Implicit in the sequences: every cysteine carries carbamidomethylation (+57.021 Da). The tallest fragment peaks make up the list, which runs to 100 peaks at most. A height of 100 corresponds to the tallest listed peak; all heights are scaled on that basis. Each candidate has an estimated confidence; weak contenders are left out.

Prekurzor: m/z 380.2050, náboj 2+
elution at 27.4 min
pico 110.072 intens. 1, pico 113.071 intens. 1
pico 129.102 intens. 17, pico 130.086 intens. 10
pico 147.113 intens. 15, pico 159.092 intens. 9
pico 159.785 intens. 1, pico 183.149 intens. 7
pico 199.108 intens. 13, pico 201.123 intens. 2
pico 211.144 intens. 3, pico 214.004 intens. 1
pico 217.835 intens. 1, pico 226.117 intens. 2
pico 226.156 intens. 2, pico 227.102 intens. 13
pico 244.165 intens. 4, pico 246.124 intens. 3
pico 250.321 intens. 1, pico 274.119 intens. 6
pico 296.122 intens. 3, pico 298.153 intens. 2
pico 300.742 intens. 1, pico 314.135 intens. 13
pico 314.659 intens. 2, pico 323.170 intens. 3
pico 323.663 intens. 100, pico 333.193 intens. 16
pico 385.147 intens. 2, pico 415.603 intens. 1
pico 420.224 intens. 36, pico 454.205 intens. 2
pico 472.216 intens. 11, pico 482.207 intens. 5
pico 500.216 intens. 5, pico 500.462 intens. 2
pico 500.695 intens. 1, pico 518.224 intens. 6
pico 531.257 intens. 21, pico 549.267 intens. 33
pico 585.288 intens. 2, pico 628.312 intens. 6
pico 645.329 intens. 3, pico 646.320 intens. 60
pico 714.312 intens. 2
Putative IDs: {"LPQ(+0.98)SWK": "99%"}
Mods: deamidation on Q3
Error: -1.1 ppm
Intensity explained: 87%
Source protein: Prickle-like protein 4 (PRICKLE4, Q2TBC4)
Protein positions: 319-324
Measured neutral mass: 758.395 Da
Annotation: y1-H2O = 129.102, y1-NH3 = 130.086, y1 = 147.113, immonium W = 159.092, a2 = 183.149, PQ(+0.98)-CO internal = 199.108, b2 = 211.144, PQ(+0.98) internal = 227.102, SW-CO internal = 246.124, SW internal = 274.119, PQ(+0.98)S-H2O internal = 296.122, PQ(+0.98)S internal = 314.135, y5-H2O++ = 314.659, y5++ = 323.663, y2 = 333.193, y3 = 420.224, PQ(+0.98)SW internal = 500.216, y4-H2O = 531.257, y4 = 549.267, y5-H2O = 628.312, y5 = 646.320

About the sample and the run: The specimen is from Homo sapiens. Proteolytic enzyme: trypsin. Method used for fragmentation: HCD.